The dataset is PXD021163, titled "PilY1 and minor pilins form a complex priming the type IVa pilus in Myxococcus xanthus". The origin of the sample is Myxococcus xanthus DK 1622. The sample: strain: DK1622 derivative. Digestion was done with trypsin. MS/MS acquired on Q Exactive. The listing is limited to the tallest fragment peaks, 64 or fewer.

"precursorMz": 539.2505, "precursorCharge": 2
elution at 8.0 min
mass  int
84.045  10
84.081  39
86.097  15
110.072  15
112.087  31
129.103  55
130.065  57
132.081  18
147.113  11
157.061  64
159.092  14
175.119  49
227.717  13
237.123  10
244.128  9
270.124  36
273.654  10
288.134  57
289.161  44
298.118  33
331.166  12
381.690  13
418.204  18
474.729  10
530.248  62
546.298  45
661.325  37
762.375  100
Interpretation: EWTDKENR (prob. 99%)
Modified residues: none; Calculated monoisotopic mass: 1076.4887 Da; Backbone bonds with an ion: 7 of 7; Protein's organism: Myxococcus xanthus; Residues whose order the peaks leave open: none
Matched peaks:
762.375 y6
530.248 precursor-H2O++
288.134 a2
175.119 y1
546.298 y4
289.161 y2
84.081 imm(K-NH3)
661.325 y5
298.118 b2-H2O
112.087 imm(R-NH3)
418.204 y3
159.092 imm(W)
381.690 y6++
331.166 y5++
474.729 y7++
84.045 imm(E-H2O)
273.654 y4++
244.128 internal DK